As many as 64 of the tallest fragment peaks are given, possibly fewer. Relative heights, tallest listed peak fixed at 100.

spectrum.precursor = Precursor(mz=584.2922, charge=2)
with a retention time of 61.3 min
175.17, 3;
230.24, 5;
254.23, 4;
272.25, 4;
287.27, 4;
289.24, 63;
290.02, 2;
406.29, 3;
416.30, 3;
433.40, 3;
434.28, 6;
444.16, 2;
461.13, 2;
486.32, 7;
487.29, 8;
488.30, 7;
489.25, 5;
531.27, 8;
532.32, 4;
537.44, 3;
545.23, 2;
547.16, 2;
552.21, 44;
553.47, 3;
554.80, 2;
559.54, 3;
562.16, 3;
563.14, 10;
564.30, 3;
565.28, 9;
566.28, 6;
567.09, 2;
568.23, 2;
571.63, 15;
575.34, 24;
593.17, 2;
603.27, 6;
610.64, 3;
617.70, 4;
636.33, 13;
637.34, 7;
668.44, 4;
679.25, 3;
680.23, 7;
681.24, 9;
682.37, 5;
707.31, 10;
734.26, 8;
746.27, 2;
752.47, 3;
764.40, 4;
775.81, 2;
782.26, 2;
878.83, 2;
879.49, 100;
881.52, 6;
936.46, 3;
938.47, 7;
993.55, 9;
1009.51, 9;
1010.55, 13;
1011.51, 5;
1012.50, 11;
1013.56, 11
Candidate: (+229.16)-GFMAAGDGGR
Conf.: almost certain, 99%
Modifications: a TMT 6/10/11-plex tag on the N-terminus | Chemical formula: C46[13C]4H79N14[15N]O15S | Calculated mass: 1166.5705 Da | Mass error: -0.6 ppm | Matched intensity: 52% | Bond coverage: 9 of 9 | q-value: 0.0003 | Source protein: Flagellar associated protein (PAPYR_4314, A0ABQ8UMR4) | Residues: 287-296 | Organism: Paratrimastix pyriformis | Precursor neutral mass: 1166.570 Da | Residues whose order the peaks leave open: none
Marked peaks:
175.17 → y_1 +R
289.24 → y_3 +GG
461.13 → y_5 +GD
603.27 → y_7 +AA
734.26 → y_8 +M
881.52 → y_9 +F
287.27 → b_1 +(+229.16)-G
434.28 → b_2 +F
565.28 → b_3 +M
636.33 → b_4 +A
707.31 → b_5 +A
764.40 → b_6 +G
879.49 → b_7 +D
936.46 → b_8 +G
993.55 → b_9 +G
444.16 → y_5-NH3
416.30 → b_2-H2O
547.16 → b_3-H2O
406.29 → a_2
537.44 → a_3
575.34 → parent-H2O^2+

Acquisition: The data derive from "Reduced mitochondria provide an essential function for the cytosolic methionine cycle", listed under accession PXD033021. The sample was prepared from Paratrimastix pyriformis. Experimental condition: material: cells; tmt channels: differential centrifugation subcellular fractions (LOPIT). Proteins were cut into peptides with trypsin. Tandem mass spectra were obtained on Orbitrap Fusion by means of CID fragmentation. Fragment tolerance: 0.5 m/z.